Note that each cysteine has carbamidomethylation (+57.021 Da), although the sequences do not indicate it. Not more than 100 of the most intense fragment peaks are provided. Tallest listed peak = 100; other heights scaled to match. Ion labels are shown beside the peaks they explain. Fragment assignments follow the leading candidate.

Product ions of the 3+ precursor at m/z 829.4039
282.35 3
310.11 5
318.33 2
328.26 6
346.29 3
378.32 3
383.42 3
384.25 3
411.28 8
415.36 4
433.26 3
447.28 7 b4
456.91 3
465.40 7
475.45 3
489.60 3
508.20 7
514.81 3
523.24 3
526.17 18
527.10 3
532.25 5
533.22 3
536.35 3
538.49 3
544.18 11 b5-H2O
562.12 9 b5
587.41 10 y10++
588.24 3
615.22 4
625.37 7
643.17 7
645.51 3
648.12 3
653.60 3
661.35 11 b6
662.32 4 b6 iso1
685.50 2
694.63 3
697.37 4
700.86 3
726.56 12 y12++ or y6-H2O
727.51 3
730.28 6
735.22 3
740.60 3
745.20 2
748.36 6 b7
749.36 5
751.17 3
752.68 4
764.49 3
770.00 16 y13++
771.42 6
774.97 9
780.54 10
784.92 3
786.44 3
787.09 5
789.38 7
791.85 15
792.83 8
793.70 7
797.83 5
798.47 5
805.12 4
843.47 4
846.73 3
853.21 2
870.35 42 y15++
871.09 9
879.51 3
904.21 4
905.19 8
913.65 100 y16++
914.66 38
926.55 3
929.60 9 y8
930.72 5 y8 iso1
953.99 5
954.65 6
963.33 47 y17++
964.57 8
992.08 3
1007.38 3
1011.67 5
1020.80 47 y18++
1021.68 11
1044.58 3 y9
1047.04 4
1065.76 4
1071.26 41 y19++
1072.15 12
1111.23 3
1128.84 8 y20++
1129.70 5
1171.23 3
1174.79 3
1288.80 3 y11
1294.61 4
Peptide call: [Acetyl]-STDTDVSLSSYDEDQGSKLIRK
Estimated confidence: 99%
Modifications: acetylation on the N-terminus | Theoretical neutral mass: 2485.1820 Da | Precursor error: +3.2 ppm | Share of listed intensity explained: 48% | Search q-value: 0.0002 | Protein match: HIG1 hypoxia inducible domain family member 1A (HIGD1A, A0A8D0W5D7) | Taxon: Sus scrofa | Observed mass: 2485.190 Da

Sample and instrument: Species: Sus scrofa domesticus. Conditions of this sample: strain: Pietrain; material: epididymal spermatozoa; health: mature fertile; fraction: gel band 18; extract: SDS extraction, SDS-PAGE in-gel tryptic digest. The peptides result from digestion with trypsin. Recorded with CID fragmentation (instrument: LTQ Orbitrap Velos). Expect fragment mass errors of up to 0.5 m/z.